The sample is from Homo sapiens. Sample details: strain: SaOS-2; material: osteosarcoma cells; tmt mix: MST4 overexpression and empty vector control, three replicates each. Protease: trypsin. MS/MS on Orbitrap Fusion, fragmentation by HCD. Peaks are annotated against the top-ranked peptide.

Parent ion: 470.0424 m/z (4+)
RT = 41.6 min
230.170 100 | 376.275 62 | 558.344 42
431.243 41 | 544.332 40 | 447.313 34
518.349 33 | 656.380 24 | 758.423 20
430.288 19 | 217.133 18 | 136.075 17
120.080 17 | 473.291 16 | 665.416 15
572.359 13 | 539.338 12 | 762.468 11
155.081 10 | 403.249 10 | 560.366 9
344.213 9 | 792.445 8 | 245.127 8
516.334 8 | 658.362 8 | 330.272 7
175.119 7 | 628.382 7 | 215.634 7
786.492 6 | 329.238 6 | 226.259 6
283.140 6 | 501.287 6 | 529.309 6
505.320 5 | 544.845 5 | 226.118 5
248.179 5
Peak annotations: [(376.275, "y1 +K(tmt)"), (447.313, "y2 +A"), (518.349, "y3 +A"), (665.416, "y4 +F"), (762.468, "y5 +P"), (560.366, "y6^2+ +K(tmt)"), (344.213, "b1 +(tmt)-N"), (431.243, "b2 +S"), (544.332, "b3 +L"), (758.423, "b5 +VD"), (558.344, "b6^2+ +K(tmt)"), (430.288, "y2-NH3"), (403.249, "a2"), (516.334, "a3"), (217.133, "internal PF-CO"), (245.127, "internal PF"), (473.291, "internal DK(tmt)"), (572.359, "internal VDK(tmt)"), (120.080, "imm(F)"), (230.170, "cleaved tag")]
Best hit: (tmt)-NSLVDK(tmt)PFAAK(tmt)
Probability correct: 0.99
Monoisotopic mass: 1876.1391 Da
Precursor error: +0.8 ppm
Share of listed intensity explained: 76%
Source protein: Four and a half LIM domains protein 2 (FHL2, Q14192)
Position in protein: 73-83
Species: Homo sapiens
Stretches of unproven order: V4-D5